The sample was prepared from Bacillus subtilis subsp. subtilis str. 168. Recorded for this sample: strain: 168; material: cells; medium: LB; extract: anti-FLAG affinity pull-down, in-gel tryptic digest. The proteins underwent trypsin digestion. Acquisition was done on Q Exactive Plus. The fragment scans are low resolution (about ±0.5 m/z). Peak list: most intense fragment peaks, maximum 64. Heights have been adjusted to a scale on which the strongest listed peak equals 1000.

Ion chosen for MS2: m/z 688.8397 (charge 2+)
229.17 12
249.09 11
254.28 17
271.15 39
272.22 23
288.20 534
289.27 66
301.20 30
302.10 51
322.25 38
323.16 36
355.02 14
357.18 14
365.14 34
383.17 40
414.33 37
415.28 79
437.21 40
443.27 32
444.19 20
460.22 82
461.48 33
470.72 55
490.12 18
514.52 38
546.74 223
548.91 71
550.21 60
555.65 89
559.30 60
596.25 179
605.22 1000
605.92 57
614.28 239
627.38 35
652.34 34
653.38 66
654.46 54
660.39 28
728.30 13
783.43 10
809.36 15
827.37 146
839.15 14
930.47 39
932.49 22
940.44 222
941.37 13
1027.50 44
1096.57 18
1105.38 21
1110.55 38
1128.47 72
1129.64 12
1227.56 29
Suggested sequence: DRPEETVISTVM
Confidence in the match: very strong
Mass error: -0.4 ppm
Bonds covered: 8 of 11
Source protein: Ribonuclease R (rnr, O32231)
Position in protein: 518-529
Observed mass: 1375.665 Da
Termini: one end was not made by the enzyme
Ion assignments:
605.22 b11-H2O++
614.28 b11++
940.44 b8
827.37 b7
555.65 b10-H2O++
1128.47 b10
550.21 y5
1027.50 b9
437.21 y4
1110.55 b10-H2O
627.38 b5
1227.56 b11
1105.38 y10
809.36 b7-H2O
728.30 b6
941.37 b8 M+1
1129.64 b10 M+1
249.09 y2